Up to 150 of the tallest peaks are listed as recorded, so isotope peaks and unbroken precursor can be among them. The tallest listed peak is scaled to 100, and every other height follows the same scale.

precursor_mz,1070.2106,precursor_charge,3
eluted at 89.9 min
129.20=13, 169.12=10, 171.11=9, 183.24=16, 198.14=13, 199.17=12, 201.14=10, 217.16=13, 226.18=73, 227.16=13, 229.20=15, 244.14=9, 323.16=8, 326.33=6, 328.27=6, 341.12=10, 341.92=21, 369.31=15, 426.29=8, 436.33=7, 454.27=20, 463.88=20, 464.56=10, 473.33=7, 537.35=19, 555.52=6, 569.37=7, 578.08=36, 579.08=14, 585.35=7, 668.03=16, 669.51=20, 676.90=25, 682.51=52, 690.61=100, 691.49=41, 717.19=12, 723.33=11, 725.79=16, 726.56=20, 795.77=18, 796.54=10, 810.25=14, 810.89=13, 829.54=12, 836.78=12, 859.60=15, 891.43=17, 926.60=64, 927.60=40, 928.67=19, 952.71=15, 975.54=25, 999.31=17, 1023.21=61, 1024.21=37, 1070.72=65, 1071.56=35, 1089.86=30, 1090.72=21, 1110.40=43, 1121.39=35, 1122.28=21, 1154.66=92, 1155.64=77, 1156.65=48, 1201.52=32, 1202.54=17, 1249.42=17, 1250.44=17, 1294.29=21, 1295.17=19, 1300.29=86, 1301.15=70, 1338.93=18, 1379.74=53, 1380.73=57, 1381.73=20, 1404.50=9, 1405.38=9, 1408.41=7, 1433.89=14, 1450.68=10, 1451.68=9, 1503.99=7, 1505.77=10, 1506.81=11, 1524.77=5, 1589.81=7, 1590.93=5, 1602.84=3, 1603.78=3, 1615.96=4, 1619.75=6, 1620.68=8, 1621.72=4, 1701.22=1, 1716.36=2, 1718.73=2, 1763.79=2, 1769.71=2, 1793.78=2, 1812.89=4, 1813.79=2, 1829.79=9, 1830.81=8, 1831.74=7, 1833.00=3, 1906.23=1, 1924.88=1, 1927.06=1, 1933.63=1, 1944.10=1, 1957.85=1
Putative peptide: TDTKENSGSLETINEPIPQPMPFPPSIIR
Assignment confidence: secure
Close rivals: none
Modified residues: none | Elemental formula: C141H226N36O47S | Theoretical neutral mass: 3207.6122 Da | Mass error: -0.7 ppm | Source protein: Membrane-associated guanylate kinase, WW and PDZ domain-containing protein 3 (Magi3, Q9EQJ9)
Fragment ions:
- y3²⁺, 201.14
- b2, 217.16
- y6²⁺, 341.92
- y8²⁺, 463.88
- y10²⁺, 578.08
- y5, 585.35
- y6, 682.51
- y12²⁺, 690.61
- y14²⁺, 795.77
- b15²⁺, 810.25
- y7, 829.54
- y8, 926.60
- y8 13C, 927.60
- y10, 1154.66
- y10 13C, 1155.64
- y12, 1379.74
- y12 13C, 1380.73
- y14, 1589.81
- y14 13C, 1590.93
- b15-NH3, 1602.84
- b15-NH3 13C, 1603.78
- b15, 1619.75
- y15, 1718.73
- b17-NH3, 1812.89
- b17-NH3 13C, 1813.79
- b17, 1829.79
- b17 13C, 1830.81
- y16, 1833.00
- b18, 1927.06

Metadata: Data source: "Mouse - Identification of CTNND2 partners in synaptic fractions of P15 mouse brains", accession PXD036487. Source species: Mus musculus. Sample details: strain: Swiss; material: brain synaptic membrane fraction; time: postnatal day 15. Protein digestion was performed with trypsin. Acquisition details: instrument Orbitrap Fusion, fragmentation HCD. Fragments were measured at unit resolution, so match them within 0.5 m/z.